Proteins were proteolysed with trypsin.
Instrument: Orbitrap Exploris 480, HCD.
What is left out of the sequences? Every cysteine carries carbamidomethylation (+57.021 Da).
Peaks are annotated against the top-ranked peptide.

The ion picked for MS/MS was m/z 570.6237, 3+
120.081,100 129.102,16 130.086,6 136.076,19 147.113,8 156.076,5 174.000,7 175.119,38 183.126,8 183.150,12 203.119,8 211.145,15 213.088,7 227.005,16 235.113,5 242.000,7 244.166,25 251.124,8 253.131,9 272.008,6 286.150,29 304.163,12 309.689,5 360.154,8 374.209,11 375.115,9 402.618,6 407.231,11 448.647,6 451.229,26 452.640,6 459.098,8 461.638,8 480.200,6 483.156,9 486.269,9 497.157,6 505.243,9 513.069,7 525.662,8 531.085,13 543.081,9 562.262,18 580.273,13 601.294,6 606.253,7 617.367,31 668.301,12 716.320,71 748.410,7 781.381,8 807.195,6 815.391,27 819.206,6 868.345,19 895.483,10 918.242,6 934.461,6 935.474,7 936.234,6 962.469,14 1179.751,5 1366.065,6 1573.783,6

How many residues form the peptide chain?
Its length is 14 residues.

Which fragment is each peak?
y1 (147.113); y2 (244.166); y3 (407.231); y5 (617.367); y6 (748.410); y7 (895.483); b4 (486.269); b5 (601.294); b6 (716.320); b7 (815.391); b8 (962.469); y1-H2O (129.102); y1-NH3 (130.086); a8 (934.461); internal-PL-CO (183.150); internal-PL (211.145); internal-PLY (374.209); imm. F (120.081); imm. Y (136.076)

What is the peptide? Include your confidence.
1. RTLDDDVFMPLYPK (firm)

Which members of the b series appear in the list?
b4, b5, b6, b7 and b8.

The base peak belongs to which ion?
For m/z 120.081, the assignment is imm. F: the immonium ion of phenylalanine.